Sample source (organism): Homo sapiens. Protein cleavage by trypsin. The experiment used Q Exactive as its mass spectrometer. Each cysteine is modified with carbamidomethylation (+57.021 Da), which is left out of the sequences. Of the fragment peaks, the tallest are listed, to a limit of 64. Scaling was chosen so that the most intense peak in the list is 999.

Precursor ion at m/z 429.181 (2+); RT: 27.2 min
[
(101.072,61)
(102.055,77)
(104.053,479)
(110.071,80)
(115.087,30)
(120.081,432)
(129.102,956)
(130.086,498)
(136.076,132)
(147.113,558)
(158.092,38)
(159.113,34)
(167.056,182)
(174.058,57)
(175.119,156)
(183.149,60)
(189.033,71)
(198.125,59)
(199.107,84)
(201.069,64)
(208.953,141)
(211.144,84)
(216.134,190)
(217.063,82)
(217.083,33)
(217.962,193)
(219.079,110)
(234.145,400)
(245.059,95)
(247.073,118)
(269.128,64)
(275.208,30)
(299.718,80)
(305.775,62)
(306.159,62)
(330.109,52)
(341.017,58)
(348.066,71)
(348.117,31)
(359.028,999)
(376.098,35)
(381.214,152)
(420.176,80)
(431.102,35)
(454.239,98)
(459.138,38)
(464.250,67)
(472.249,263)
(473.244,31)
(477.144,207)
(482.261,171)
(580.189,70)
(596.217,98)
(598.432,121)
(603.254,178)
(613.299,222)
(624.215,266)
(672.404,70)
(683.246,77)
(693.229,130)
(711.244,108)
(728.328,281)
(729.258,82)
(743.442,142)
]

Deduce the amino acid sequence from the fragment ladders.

Since the precursor at m/z 429.181 has charge 2+, its neutral mass is 856.347 Da.

Reading the y ions from the C-terminus, with water plus a proton (19.018) as the start:
y1 147.113: +128.095 = K
y2 234.145: +87.032 = S
y3 381.214: +147.069 = F
y4 482.261: +101.047 = T
y5 613.299: +131.038 = M
Between the last y ion and the whole peptide (MH+): 244.06 = a gap that fits D + E (order open)

b series | from N-terminus | start H+ (1.007):
b2 245.059: +244.052 = a gap that fits D + E (order open)
b3 376.098: +131.039 = M
b4 477.144: +101.046 = T
b5 624.215: +147.071 = F
b6 711.244: +87.029 = S
From the final b ion to the whole peptide (MH+ minus water): 128.10 = K

Result: <244.052>MTFSK, incomplete where a mass is shown.

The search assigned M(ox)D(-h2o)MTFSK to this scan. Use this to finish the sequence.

244.052 = M(ox)D(-h2o) (calculated 244.052)
Calculated mass 856.346 Da; observed 856.347 Da.

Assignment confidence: strong
Annotation: 104.053: Imm-M, 120.081: Imm-F, 129.102: y1-H2O, 130.086: y1-NH3, 147.113: y1, 216.134: y2-H2O, 217.063: a2, 234.145: y2, 245.059: b2, 330.109: int. D(-h2o)MT, 376.098: b3, 381.214: y3, 420.176: precursor-H2O^2, 459.138: b4-H2O, 464.250: y4-H2O, 477.144: b4, 482.261: y4, 596.217: a5, 613.299: y5, 624.215: b5, 693.229: b6-H2O, 711.244: b6